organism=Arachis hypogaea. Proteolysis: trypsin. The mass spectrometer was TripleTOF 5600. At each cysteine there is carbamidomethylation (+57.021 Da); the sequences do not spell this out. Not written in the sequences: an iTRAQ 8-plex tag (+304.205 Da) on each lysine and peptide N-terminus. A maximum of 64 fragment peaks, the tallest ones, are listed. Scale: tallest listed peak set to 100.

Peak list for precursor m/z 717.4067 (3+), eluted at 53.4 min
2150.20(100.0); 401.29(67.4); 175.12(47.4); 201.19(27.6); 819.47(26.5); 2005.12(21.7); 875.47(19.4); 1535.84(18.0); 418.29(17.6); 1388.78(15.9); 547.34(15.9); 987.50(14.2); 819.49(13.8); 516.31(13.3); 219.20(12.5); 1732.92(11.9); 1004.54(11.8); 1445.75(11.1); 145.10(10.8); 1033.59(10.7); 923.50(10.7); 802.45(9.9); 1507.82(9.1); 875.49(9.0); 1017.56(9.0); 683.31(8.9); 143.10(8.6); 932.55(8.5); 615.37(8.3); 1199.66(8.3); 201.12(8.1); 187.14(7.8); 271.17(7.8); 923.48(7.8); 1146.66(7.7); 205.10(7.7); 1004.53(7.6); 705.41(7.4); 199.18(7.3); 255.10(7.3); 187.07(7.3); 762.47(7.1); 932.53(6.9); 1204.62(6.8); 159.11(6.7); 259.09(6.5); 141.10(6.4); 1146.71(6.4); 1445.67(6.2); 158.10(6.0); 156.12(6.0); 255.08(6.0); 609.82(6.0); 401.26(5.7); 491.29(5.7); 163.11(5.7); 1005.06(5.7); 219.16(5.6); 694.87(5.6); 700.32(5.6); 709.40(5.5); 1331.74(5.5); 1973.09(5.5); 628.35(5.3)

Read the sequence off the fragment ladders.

Converting the precursor at m/z 717.4067 (3+) to neutral mass gives 2149.198 Da.

Start at 19.018 (water plus a proton) and follow the y series from the C-terminus:
y1 175.12: +156.10 = R
y3 401.29: +226.17 = perhaps L/I + L/I
y4 516.31: +115.02 = D
y5 615.37: +99.06 = V
y7 819.47: +204.10 = a mass that would fit F + G
y8 932.55: +113.08 = L/I
y9 1033.59: +101.04 = T
y 1732.92: +699.33 = a stretch of undetermined residues
Taking the last y ion from MH+ leaves 417.29 = L/I with the terminal +304.21

Stepping through the b ions from the N-terminus, beginning from a proton (1.007):
b2 547.34: +546.33 = a mass that would fit E + L/I, after taking off the terminal +304.21
b 1004.53: +457.19 = a stretch of undetermined residues
b 1331.74: +327.21 = a stretch of undetermined residues
b 1388.78: +57.04 = G
b 1535.84: +147.06 = F

Given the precursor mass, the b ion at 547.34 and the y ion at 1732.92 break bonds that are 129.05 apart: E
Given the precursor mass, the b ion at 1004.53 and the y ion at 1033.59 break bonds that are 113.09 apart: L/I

Partial sequence: LE[457.19 Da]LTLGFVD[226.17 Da]R. Any L could be I.

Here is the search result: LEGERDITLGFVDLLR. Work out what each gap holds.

The gap of 457.19 is GERD, calculated 457.192.
The gap of 226.17 is LL, calculated 226.168.
The whole peptide comes to 2149.205 Da, against 2149.198 measured.

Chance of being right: 0.99
Assigned peaks:
| m/z | ion |
|---|---|
| 175.12 | y1 |
| 187.07 | internal EG |
| 271.17 | y2-NH3 |
| 401.29 | y3 |
| 516.31 | y4 |
| 547.34 | b2 |
| 609.82 | b8++ |
| 615.37 | y5 |
| 709.40 | y12++ |
| 762.47 | y6 |
| 802.45 | y14++ |
| 819.47 | y7 |
| 875.47 | b13++ |
| 923.50 | b14-NH3++ |
| 932.55 | y8 |
| 987.50 | b6-NH3 |
| 1004.53 | b6 |
| 1033.59 | y9 |
| 1146.71 | y10 |
| 1331.74 | b9 |
| 1388.78 | b10 |
| 1535.84 | b11 |
| 1732.92 | y15 |
| 2150.20 | parent |